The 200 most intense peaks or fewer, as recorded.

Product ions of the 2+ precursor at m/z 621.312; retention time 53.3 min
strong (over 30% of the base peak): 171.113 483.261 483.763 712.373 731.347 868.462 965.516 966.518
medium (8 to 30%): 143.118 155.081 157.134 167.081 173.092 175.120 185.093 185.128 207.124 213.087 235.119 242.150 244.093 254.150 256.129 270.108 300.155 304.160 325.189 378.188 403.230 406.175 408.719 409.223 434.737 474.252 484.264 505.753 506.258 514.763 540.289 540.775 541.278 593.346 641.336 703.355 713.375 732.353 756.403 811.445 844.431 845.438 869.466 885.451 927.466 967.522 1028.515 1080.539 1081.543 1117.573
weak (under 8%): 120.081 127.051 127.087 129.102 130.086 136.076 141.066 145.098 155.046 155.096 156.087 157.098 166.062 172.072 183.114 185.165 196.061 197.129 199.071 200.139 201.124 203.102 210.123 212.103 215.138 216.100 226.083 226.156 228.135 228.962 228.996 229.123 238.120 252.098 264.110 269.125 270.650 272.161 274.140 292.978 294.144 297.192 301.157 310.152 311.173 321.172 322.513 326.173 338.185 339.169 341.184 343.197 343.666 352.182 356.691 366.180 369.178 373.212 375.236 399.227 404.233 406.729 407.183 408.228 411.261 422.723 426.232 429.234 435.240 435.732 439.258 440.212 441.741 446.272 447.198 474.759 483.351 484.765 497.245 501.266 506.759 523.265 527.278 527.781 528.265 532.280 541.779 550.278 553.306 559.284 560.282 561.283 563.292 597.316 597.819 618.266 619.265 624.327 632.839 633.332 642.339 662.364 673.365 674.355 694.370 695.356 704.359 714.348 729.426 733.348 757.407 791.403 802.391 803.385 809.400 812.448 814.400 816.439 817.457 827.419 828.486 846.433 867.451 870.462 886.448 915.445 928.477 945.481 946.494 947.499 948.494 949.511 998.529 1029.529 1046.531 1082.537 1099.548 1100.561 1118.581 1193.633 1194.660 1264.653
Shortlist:
- ENLEYFASLR 90%
PTMs: none | Formula: C56H84N14O18 | Theoretical neutral mass: 1240.6088 Da | Intensity explained: 8% | Backbone bonds with an ion: 7 of 9 | Neutral mass: 1240.609 Da
Peak annotations: 120.081 [imm(F)] | 136.076 [imm(Y)] | 175.120 [y1] | 216.100 [a2] | 226.083 [b2-H2O] | 244.093 [b2] | 339.169 [b3-H2O] | 375.236 [y3] | 446.272 [y4] | 593.346 [y5] | 756.403 [y6] | 757.407 [y6 isotope] | 885.451 [y7] | 886.448 [y7 isotope] | 998.529 [y8]

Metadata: Experimental condition: organism: Metallosphaera javensis; material: whole cells; treatment: none (host monoculture). Proteins were proteolysed with trypsin. The instrument was Orbitrap Exploris 480, and the fragmentation method was HCD.